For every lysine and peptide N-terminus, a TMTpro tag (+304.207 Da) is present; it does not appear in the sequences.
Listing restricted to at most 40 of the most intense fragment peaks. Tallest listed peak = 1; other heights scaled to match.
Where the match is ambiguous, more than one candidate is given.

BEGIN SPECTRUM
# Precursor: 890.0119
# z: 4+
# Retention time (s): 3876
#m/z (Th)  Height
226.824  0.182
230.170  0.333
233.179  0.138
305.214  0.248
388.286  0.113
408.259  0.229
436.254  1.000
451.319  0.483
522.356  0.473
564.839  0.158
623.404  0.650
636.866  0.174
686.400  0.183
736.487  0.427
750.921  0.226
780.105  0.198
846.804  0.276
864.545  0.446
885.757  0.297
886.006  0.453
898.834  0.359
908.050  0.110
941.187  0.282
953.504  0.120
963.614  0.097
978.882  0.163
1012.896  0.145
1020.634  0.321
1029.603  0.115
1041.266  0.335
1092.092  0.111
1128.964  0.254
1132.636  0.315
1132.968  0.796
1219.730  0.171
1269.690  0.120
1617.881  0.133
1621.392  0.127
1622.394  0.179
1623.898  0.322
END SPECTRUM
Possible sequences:
1. MPYKGSVENGAYKAQGVQLTAK [0.99]
Intensity explained: 64%; Bonds covered: 15 of 21; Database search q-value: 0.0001; Precursor neutral mass: 3556.018 Da; Residues whose order the peaks leave open: P2-K4, G5-S6, N9-A11, A14-Q15
Labelled peaks: 305.21 -> tag ion, 408.26 -> a1, 436.25 -> b1, 451.32 -> y1, 522.36 -> y2, 564.84 -> b4 2+, 623.40 -> y3, 636.87 -> b6 2+, 686.40 -> b7 2+, 736.49 -> y4, 750.92 -> b8 2+, 780.11 -> b13 3+, 864.55 -> y5, 885.76 -> p-NH3 4+, 886.01 -> p-NH3 4+ 13C, 908.05 -> y11 2+, 941.19 -> b18 3+, 953.50 -> b12 2+, 963.61 -> y6, 978.88 -> b19 3+, 1020.63 -> y7, 1041.27 -> y21 3+, 1219.73 -> y9

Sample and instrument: Digestion of the proteins employed trypsin. Measured on Orbitrap Fusion Lumos.